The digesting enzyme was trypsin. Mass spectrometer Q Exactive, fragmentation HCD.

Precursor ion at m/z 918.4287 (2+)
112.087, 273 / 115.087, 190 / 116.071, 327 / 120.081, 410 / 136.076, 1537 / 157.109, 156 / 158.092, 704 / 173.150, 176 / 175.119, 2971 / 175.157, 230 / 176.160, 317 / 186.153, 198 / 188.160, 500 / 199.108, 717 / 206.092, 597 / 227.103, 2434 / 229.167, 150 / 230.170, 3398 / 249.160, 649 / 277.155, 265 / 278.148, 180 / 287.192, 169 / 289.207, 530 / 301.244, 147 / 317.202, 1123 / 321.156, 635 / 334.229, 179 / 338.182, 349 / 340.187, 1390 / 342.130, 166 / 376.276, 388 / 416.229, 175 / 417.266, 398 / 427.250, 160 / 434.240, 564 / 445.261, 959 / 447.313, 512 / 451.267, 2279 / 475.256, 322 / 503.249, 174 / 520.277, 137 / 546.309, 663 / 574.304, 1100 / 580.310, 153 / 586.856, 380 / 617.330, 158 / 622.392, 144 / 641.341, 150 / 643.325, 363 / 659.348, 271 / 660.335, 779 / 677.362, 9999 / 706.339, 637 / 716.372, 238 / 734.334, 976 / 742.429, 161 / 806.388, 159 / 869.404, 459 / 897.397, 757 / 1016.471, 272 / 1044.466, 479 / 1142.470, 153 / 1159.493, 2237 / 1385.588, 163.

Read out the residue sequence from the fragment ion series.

The precursor has m/z 918.4287 and charge 2+, which gives a neutral mass of 1834.843 Da.

y series, reading in from the C-terminus, initial value water plus a proton (19.018):
y1 175.119: +156.101 = R
y2 338.182: +163.063 = Y
y3 451.267: +113.085 = L/I
y4 580.310: +129.043 = E
y5 677.362: +97.052 = P
What is left from the last y ion to MH+: 1158.49 = a gap of unknown composition

b series, read from the N-terminus, starting from a proton (1.007):
b1 317.202: +316.195 = S with the terminal +229.16
b2 445.261: +128.059 = Q
b3 574.304: +129.043 = E
b4 734.334: +160.030 = C(+57.02)
b5 897.397: +163.063 = Y
b6 1044.466: +147.069 = F
b7 1159.493: +115.027 = D
b9 1385.588: +226.095 = a mass that would fit E + P
Interval from the last b ion to the full peptide (MH+ less H2O): 432.25 = a gap of unknown composition

Peptide match [TMT6plex]-SQEC[Carbamidomethyl]YFDPELYR; calc. mass 1834.840 Da. The mass differences alone cannot distinguish L from I.

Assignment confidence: 99%
Assigned peaks: Imm-R-17 at 112.09; Imm-F at 120.08; Imm-Y at 136.08; y1-18 at 157.11; y1-17 at 158.09; y1 at 175.12; int(PE-28) at 199.11; int(PE) at 227.10; whole tag at 230.17; int(LY-28) at 249.16; int(LY) at 277.16; a1 at 289.21; b1 at 317.20; y2-17 at 321.16; y2 at 338.18; int(PEL) at 340.19; int(DPE) at 342.13; a2 at 417.27; b2-18 at 427.25; y3-17 at 434.24; b2 at 445.26; y3 at 451.27; int(PELY) at 503.25; a3 at 546.31; b3 at 574.30; y4 at 580.31; y5-18 at 659.35; y5-17 at 660.34; y5 at 677.36; a4 at 706.34; b4 at 734.33; a5 at 869.40; b5 at 897.40; a6 at 1016.47; b6 at 1044.47; b7-17 at 1142.47; b7 at 1159.49; b9 at 1385.59